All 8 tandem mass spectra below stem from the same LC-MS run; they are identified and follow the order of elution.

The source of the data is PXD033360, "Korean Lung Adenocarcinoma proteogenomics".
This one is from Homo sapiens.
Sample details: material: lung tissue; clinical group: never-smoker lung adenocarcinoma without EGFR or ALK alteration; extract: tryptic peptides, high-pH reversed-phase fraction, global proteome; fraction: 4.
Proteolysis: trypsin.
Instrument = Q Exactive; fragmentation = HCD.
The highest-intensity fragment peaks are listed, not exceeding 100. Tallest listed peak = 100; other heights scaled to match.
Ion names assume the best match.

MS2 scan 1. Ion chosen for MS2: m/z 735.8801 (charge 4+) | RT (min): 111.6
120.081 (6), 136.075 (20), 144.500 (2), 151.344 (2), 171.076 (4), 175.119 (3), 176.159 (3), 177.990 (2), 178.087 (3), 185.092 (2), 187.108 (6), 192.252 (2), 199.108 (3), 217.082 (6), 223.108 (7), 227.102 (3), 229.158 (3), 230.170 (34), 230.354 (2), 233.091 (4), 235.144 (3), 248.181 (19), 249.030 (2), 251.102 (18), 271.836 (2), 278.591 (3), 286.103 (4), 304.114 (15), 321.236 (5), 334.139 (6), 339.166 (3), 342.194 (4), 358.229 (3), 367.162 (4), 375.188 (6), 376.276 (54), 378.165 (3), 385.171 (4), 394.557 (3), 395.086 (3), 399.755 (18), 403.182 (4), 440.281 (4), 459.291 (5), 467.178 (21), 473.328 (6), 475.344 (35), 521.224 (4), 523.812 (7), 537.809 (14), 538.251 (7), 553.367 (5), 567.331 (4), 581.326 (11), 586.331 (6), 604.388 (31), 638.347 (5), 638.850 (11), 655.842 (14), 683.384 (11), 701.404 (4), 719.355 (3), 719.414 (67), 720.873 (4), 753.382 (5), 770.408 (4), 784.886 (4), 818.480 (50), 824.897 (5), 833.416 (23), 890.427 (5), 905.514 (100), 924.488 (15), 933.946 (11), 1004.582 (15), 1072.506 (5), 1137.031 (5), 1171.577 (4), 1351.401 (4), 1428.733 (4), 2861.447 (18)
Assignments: [(175.119, "y1 +R"), (586.331, "y5"), (683.384, "y6 +P"), (342.194, "y6^2"), (770.408, "y7 +S"), (924.488, "y9 +PG"), (655.842, "y12^2 +TRE"), (784.886, "y14^2 +EE"), (833.416, "y15^2 +P"), (890.427, "y16^2 +N"), (933.946, "y17^2 +S"), (229.158, "b2^2 +(tmt)-RA"), (399.755, "b5^2 +LVE"), (537.809, "b7^2 +FE"), (581.326, "b8^2 +S"), (638.347, "b9^2 +N"), (753.382, "b18^3"), (824.897, "y15-NH3^2"), (440.281, "b2-NH3"), (553.367, "b3-NH3"), (339.166, "internal-PGSP"), (120.081, "immonium F"), (230.170, "whole tag")]
Peptide candidates:
1. (tmt)-RALVEFESNPEETREPGSPPSVQR, 99%

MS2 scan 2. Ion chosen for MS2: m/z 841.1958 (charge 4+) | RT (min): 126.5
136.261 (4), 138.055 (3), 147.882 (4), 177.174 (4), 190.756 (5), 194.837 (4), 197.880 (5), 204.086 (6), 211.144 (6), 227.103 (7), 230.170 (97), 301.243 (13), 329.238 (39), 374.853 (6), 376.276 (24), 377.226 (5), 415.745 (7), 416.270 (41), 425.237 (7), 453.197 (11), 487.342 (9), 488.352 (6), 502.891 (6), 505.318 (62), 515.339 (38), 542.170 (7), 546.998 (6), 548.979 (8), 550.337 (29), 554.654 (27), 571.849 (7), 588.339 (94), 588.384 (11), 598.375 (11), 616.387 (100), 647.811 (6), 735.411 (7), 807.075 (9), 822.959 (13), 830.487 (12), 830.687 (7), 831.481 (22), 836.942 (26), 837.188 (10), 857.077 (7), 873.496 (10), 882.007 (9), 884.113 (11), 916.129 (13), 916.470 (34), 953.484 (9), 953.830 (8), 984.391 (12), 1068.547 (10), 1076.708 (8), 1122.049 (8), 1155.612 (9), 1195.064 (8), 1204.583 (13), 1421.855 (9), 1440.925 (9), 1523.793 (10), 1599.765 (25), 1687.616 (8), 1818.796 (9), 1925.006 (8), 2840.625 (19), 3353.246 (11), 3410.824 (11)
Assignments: [(376.276, "y1 +K(tmt)"), (505.318, "y2 +E"), (830.487, "y5 +PLD"), (415.745, "y5^2"), (550.337, "y7^2 +RL"), (831.481, "y12^2"), (554.654, "y12^3"), (882.007, "y13^2 +T"), (588.339, "y13^3"), (916.129, "y22^3"), (329.238, "b1 +(tmt)-V"), (416.270, "b2 +S"), (515.339, "b3 +V"), (616.387, "b4 +T"), (1155.612, "b9"), (1599.765, "b13"), (807.075, "b20^3"), (822.959, "y12-NH3^2"), (873.496, "y13-NH3^2"), (598.375, "b4-H2O"), (301.243, "a1"), (487.342, "a3"), (836.942, "prec-NH3^4"), (211.144, "internal-LP"), (227.103, "internal-PE"), (453.197, "internal-PPEE"), (230.170, "whole tag"), (837.188, "prec-NH3^4 M+1"), (916.470, "y22^3 M+1")]
Peptide candidates:
1. (tmt)-VSVTPPEESQNSDTPPRPDRLPLDEK(tmt), 90%

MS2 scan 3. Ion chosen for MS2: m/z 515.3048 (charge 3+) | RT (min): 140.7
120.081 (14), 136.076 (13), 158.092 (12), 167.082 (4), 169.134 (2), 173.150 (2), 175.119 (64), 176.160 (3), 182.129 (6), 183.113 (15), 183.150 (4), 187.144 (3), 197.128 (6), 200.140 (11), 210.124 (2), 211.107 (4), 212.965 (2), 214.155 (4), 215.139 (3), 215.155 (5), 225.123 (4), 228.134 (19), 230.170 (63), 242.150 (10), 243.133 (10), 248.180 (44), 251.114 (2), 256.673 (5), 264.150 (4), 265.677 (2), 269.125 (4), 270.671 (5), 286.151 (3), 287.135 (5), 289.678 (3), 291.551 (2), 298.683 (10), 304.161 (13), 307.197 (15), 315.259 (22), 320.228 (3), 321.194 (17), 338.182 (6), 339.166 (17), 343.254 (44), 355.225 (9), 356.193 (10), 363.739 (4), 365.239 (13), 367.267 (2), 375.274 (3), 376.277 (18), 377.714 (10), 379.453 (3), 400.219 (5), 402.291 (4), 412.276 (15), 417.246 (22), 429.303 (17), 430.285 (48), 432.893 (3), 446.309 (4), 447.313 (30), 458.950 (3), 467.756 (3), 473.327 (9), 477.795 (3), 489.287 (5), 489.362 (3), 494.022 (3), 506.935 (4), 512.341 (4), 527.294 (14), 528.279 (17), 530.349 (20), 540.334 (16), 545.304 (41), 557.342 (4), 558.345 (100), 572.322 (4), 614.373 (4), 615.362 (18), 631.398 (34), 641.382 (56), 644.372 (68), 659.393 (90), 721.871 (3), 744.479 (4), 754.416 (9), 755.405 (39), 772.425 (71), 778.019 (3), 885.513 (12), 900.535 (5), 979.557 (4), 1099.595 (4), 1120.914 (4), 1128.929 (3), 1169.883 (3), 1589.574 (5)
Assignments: [(175.119, "y1 +R"), (304.161, "y2 +E"), (417.246, "y3 +L"), (545.304, "y4 +Q"), (644.372, "y5 +V"), (772.425, "y6 +Q"), (885.513, "y7 +L"), (343.254, "b1 +(tmt)-L"), (430.285, "b2 +S"), (558.345, "b3 +Q"), (659.393, "b4 +T"), (900.535, "b6 +LQ"), (158.092, "y1-NH3"), (286.151, "y2-H2O"), (287.135, "y2-NH3"), (400.219, "y3-NH3"), (527.294, "y4-H2O"), (528.279, "y4-NH3"), (264.150, "y4-H2O^2"), (754.416, "y6-H2O"), (755.405, "y6-NH3"), (377.714, "y6-H2O^2"), (412.276, "b2-H2O"), (540.334, "b3-H2O"), (641.382, "b4-H2O"), (315.259, "a1"), (402.291, "a2"), (530.349, "a3"), (631.398, "a4"), (187.144, "internal-TL-CO"), (197.128, "internal-TL-H2O"), (200.140, "internal-QV-CO"), (214.155, "internal-LQ-CO"), (215.139, "internal-TL"), (225.123, "internal-LE-H2O"), (228.134, "internal-QV"), (242.150, "internal-LQ"), (243.133, "internal-LE"), (356.193, "internal-QVQ"), (230.170, "whole tag")]
Peptide candidates:
1. (tmt)-LSQTLQVQLER, 99%

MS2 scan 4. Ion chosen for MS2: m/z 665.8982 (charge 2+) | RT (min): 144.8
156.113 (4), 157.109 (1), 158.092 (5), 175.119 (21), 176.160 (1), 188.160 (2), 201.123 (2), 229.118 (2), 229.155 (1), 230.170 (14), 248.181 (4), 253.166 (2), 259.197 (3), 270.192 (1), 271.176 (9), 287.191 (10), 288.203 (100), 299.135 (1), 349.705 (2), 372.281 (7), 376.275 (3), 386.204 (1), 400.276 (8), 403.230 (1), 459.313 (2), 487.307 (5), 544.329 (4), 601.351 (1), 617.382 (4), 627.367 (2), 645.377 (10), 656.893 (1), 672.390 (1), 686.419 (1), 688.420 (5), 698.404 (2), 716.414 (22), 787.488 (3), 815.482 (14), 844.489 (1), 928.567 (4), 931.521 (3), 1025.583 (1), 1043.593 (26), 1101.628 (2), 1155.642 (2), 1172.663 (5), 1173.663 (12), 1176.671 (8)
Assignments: [(175.119, "y1 +R"), (288.203, "y2 +L"), (403.230, "y3 +D"), (686.419, "y6 +AVL"), (844.489, "y8 +GT"), (931.521, "y9 +S"), (287.191, "b1 +(tmt)-G"), (400.276, "b2 +L"), (487.307, "b3 +S"), (544.329, "b4 +G"), (645.377, "b5 +T"), (716.414, "b6 +A"), (815.482, "b7 +V"), (928.567, "b8 +L"), (1043.593, "b9 +D"), (157.109, "y1-H2O"), (158.092, "y1-NH3"), (270.192, "y2-H2O"), (271.176, "y2-NH3"), (386.204, "y3-NH3"), (627.367, "b5-H2O"), (698.404, "b6-H2O"), (1025.583, "b9-H2O"), (259.197, "a1"), (372.281, "a2"), (459.313, "a3"), (617.382, "a5"), (688.420, "a6"), (787.488, "a7"), (656.893, "prec-H2O^2"), (201.123, "internal-LS"), (229.118, "internal-LD"), (230.170, "whole tag")]
Peptide candidates:
1. (tmt)-GLSGTAVLDLR, 99%

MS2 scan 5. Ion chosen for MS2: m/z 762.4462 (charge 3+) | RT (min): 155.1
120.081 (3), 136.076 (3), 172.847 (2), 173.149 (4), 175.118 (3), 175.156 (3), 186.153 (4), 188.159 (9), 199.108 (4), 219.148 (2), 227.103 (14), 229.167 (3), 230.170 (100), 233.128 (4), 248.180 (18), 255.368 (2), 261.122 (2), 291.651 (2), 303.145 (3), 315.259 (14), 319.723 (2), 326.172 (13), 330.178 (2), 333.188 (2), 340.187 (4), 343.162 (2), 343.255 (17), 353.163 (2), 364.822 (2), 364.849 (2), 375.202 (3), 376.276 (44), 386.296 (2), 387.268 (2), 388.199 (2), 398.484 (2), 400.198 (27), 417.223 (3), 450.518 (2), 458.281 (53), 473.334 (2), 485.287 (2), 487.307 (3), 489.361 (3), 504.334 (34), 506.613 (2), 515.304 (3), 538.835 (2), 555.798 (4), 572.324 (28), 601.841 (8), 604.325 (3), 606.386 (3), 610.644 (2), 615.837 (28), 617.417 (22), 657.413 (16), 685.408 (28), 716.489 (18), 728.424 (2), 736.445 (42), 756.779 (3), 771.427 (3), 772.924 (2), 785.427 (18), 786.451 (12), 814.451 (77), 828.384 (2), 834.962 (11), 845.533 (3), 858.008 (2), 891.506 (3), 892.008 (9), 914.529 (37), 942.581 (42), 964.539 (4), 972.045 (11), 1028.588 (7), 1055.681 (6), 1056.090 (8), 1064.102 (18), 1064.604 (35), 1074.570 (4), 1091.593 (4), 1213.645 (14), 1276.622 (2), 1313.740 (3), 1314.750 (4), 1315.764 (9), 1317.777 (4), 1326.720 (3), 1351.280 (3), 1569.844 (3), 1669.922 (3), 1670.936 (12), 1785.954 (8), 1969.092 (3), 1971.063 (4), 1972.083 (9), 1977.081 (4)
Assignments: [(376.276, "y1 +K(tmt)"), (504.334, "y2 +Q"), (617.417, "y3 +I"), (716.489, "y4 +V"), (845.533, "y5 +E"), (942.581, "y6 +P"), (606.386, "y8^2 +RL"), (736.445, "y10^2 +PY"), (914.529, "y14^2"), (972.045, "y15^2 +D"), (343.255, "b1 +(tmt)-L"), (458.281, "b2 +D"), (515.304, "b3 +G"), (572.324, "b4 +G"), (685.408, "b5 +I"), (814.451, "b6 +E"), (1074.570, "b8 +PY"), (615.837, "b9^2 +R"), (1569.844, "b12 +LPE"), (785.427, "b12^2"), (834.962, "b13^2 +V"), (891.506, "b14^2 +I"), (1213.645, "b9-NH3"), (1326.720, "b10-NH3"), (315.259, "a1"), (487.307, "a3"), (657.413, "a5"), (786.451, "a6"), (756.779, "prec-NH3^3"), (199.108, "internal-EP-CO"), (227.103, "internal-EP"), (233.128, "internal-PY-CO"), (261.122, "internal-PY"), (326.172, "internal-PEV"), (340.187, "internal-IEP"), (343.162, "internal-DGGI"), (417.223, "internal-PYR"), (136.076, "immonium Y"), (230.170, "whole tag")]
Peptide candidates:
1. (tmt)-LDGGIEPYRLPEVIQK(tmt), 99%

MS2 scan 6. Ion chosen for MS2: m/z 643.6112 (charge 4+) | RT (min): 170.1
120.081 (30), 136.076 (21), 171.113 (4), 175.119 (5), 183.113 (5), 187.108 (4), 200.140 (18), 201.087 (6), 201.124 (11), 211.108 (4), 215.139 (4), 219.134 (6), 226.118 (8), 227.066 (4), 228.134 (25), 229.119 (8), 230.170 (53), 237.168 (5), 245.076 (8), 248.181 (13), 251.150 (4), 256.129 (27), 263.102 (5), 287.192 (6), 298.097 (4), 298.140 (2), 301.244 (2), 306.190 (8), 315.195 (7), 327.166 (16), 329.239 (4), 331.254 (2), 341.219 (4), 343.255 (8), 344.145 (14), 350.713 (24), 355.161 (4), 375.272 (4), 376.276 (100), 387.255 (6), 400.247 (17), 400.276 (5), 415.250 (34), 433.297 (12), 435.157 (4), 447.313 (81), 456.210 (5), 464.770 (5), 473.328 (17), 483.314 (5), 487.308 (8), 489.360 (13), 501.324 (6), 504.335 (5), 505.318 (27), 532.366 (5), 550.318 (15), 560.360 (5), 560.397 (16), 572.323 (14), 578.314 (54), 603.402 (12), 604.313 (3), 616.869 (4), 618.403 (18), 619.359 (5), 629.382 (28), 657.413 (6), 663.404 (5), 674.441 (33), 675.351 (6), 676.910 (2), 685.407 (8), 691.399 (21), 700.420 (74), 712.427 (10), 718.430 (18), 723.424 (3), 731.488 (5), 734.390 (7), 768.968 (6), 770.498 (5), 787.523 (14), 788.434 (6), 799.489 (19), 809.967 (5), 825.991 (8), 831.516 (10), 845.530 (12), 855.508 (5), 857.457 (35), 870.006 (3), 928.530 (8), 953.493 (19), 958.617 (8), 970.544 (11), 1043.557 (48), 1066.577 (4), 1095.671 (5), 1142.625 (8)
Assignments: [(376.276, "y1 +K(tmt)"), (505.318, "y2 +E"), (618.403, "y3 +L"), (731.488, "y4 +L"), (845.530, "y5 +N"), (958.617, "y6 +L"), (1095.671, "y7 +H"), (616.869, "y8^2 +H"), (809.967, "y11^2 +LLC(cam)"), (287.192, "b1 +(tmt)-G"), (415.250, "b2 +Q"), (578.314, "b3 +Y"), (691.399, "b4 +L"), (953.493, "b6 +FD"), (1066.577, "b7 +L"), (487.308, "y2-H2O"), (387.255, "a2"), (550.318, "a3"), (663.404, "a4"), (341.219, "internal-LNL"), (435.157, "internal-C(cam)HH"), (120.081, "immonium F"), (136.076, "immonium Y"), (230.170, "whole tag")]
Peptide candidates:
1. (tmt)-GQYLFDLLC(cam)HHLNLLEK(tmt), 99%
Likely also present: (tmt)-VATQAVEDVLNIAK(tmt) (3+, m/z 643.72): b2 400.276, y2 447.313, b3 501.324, y3 560.397, b4 629.382, y4 674.441, b5 700.420, y5 787.523, b6 799.489, b7 928.530, b8 1043.557, b9 1142.625

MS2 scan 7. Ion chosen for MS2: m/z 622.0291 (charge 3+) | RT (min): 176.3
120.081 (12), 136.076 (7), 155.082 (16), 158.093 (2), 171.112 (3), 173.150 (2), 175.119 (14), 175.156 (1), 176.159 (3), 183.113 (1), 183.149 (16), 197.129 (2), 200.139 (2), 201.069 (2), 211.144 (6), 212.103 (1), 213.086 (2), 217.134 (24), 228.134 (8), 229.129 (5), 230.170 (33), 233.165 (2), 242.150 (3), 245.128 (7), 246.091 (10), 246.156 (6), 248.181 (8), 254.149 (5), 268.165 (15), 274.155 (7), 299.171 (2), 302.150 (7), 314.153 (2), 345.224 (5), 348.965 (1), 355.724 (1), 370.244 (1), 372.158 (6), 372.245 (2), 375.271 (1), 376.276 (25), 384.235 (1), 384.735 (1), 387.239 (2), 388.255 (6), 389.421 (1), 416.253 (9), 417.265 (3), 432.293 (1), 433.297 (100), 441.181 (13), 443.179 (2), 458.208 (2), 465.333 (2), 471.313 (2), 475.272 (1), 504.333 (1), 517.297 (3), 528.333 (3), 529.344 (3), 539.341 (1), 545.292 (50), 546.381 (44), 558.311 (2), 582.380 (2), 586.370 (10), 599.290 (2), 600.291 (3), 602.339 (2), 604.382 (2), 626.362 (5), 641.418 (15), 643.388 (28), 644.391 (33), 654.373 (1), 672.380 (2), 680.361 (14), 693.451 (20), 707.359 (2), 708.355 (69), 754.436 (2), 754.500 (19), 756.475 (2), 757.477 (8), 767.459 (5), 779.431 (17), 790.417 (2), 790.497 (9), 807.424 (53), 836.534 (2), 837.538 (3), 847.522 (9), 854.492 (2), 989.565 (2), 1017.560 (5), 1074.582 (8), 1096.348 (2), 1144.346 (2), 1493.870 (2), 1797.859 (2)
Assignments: [(376.276, "y1 +K(tmt)"), (433.297, "y2 +G"), (546.381, "y3 +L"), (693.451, "y4 +F"), (790.497, "y5 +P"), (847.522, "y6 +G"), (416.253, "b1 +(tmt)-W"), (545.292, "b2 +E"), (708.355, "b3 +Y"), (807.424, "b4 +V"), (1017.560, "b6 +PL"), (1074.582, "b7 +G"), (387.239, "y5-NH3^2"), (388.255, "a1"), (517.297, "a2"), (680.361, "a3"), (779.431, "a4"), (989.565, "a6"), (155.082, "internal-GP"), (171.112, "internal-LG"), (183.149, "internal-PL-CO"), (197.129, "internal-VP"), (211.144, "internal-PL"), (217.134, "internal-PF-CO"), (245.128, "internal-PF"), (268.165, "internal-PLG"), (302.150, "internal-GPF"), (120.081, "immonium F"), (136.076, "immonium Y"), (230.170, "whole tag")]
Peptide candidates:
1. (tmt)-WEYVPLGPFLGK(tmt), 99%

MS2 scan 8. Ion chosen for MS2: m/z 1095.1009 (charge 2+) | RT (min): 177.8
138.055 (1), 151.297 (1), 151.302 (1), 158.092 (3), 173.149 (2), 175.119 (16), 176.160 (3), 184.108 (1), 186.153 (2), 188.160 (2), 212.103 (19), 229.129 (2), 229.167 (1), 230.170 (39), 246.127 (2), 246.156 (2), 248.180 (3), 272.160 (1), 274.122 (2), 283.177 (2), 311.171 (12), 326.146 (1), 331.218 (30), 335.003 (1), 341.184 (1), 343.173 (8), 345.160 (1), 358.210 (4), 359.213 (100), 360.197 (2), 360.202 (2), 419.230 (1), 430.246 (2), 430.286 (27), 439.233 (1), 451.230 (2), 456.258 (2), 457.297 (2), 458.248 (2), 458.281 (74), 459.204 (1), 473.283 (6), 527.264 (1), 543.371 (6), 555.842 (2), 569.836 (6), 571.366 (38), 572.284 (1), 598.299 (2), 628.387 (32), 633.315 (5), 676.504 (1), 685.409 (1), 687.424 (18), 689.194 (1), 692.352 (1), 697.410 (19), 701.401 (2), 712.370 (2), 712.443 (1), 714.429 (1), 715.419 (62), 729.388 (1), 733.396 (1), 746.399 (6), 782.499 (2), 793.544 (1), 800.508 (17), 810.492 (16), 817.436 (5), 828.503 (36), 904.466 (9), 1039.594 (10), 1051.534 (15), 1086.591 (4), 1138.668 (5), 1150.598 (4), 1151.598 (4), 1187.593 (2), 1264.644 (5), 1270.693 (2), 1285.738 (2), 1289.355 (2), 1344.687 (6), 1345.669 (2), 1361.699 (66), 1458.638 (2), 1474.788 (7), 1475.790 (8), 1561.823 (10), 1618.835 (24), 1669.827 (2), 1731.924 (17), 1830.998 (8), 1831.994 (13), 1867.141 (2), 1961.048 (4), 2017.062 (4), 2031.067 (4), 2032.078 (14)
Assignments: [(175.119, "y1 +R"), (246.156, "y2 +A"), (360.197, "y3 +N"), (473.283, "y4 +L"), (633.315, "y5 +C(cam)"), (746.399, "y6 +L"), (817.436, "y7 +A"), (904.466, "y8 +S"), (1051.534, "y9 +F"), (1150.598, "y10 +V"), (1264.644, "y11 +N"), (1361.699, "y12 +P"), (1474.788, "y13 +L"), (1561.823, "y14 +S"), (1618.835, "y15 +G"), (1731.924, "y16 +L"), (1830.998, "y17 +V"), (359.213, "b1 +(tmt)-E"), (458.281, "b2 +V"), (571.366, "b3 +L"), (628.387, "b4 +G"), (715.419, "b5 +S"), (828.503, "b6 +L"), (1039.594, "b8 +PN"), (1138.668, "b9 +V"), (1285.738, "b10 +F"), (158.092, "y1-NH3"), (229.129, "y2-NH3"), (343.173, "y3-NH3"), (456.258, "y4-NH3"), (729.388, "y13-NH3^2"), (697.410, "b5-H2O"), (810.492, "b6-H2O"), (331.218, "a1"), (430.286, "a2"), (543.371, "a3"), (687.424, "a5"), (800.508, "a6"), (1086.591, "prec-NH3^2"), (184.108, "internal-PN-CO"), (212.103, "internal-PN"), (246.127, "internal-LC(cam)-CO"), (272.160, "internal-SAL"), (274.122, "internal-LC(cam)"), (311.171, "internal-PNV"), (345.160, "internal-ALC(cam)"), (419.230, "internal-FSAL"), (459.204, "internal-C(cam)LNA"), (230.170, "whole tag"), (1151.598, "y10 M+1"), (1475.790, "y13 M+1"), (1831.994, "y17 M+1")]
Peptide candidates:
1. (tmt)-EVLGSLPNVFSALC(cam)LNAR, 99%